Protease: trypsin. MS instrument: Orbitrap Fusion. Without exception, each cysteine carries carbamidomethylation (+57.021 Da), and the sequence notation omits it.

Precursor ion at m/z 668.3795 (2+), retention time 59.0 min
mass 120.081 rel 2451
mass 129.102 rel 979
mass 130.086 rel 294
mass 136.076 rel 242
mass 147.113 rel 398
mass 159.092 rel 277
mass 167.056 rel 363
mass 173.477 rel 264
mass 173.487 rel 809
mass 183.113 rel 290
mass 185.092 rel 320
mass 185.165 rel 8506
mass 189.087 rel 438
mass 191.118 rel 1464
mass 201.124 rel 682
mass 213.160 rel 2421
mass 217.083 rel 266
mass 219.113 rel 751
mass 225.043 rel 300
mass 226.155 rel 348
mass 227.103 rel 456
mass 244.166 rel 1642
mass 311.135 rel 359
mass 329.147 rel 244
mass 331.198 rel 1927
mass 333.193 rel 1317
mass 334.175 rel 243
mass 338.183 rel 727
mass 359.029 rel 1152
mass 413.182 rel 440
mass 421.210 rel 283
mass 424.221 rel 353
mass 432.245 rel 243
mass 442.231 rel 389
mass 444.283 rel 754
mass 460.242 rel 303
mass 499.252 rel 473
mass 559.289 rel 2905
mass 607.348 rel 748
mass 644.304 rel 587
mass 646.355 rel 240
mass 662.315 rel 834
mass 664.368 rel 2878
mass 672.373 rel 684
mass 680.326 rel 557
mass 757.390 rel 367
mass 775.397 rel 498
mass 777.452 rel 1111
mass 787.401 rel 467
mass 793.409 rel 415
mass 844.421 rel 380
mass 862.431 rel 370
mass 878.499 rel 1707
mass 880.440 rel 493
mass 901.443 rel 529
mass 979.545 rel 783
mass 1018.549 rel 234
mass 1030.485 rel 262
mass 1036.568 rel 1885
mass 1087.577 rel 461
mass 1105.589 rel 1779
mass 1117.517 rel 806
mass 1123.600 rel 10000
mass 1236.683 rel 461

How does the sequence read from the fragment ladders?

A precursor at m/z 668.3795 with charge 2+ means a neutral mass of 1334.744 Da.

The y ladder begins at 19.018 (water plus a proton) and is read from the C-terminus:
y1 147.113: +128.095 = K
y2 244.166: +97.053 = P
y3 331.198: +87.032 = S
y4 444.283: +113.085 = L/I
y5 607.348: +163.065 = Y
y6 664.368: +57.020 = G
y7 777.452: +113.084 = L/I
y8 878.499: +101.047 = T
y9 979.545: +101.046 = T
y10 1036.568: +57.023 = G
y11 1123.600: +87.032 = S
y12 1236.683: +113.083 = L/I
The whole peptide (MH+) lies 99.07 above the last y ion, matching V

We match the spectrum to VISGTTLGYLSPK, calculated mass 1334.745 Da. The mass differences alone cannot distinguish L from I.

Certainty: 99%
Identified fragments: 147.113: y1 +K, 244.166: y2 +P, 331.198: y3 +S, 444.283: y4 +L, 607.348: y5 +Y, 664.368: y6 +G, 777.452: y7 +L, 878.499: y8 +T, 979.545: y9 +T, 1036.568: y10 +G, 1123.600: y11 +S, 1236.683: y12 +I, 213.160: b2 +VI, 129.102: y1-H2O, 130.086: y1-NH3, 226.155: y2-H2O, 646.355: y6-H2O, 1105.589: y11-H2O, 185.165: a2, 183.113: internal IS-H2O, 185.092: internal SP, 201.124: internal IS, 334.175: internal LGY, 421.210: internal GYLS, 136.076: imm Y
Likely interfering peptide: FASENDLPEWK/2 at m/z 668.31, with 219.113: b2, 333.193: y2, 559.289: y4, 672.373: y5, 787.401: y6, 901.443: y7, 1030.485: y8, 1117.517: y9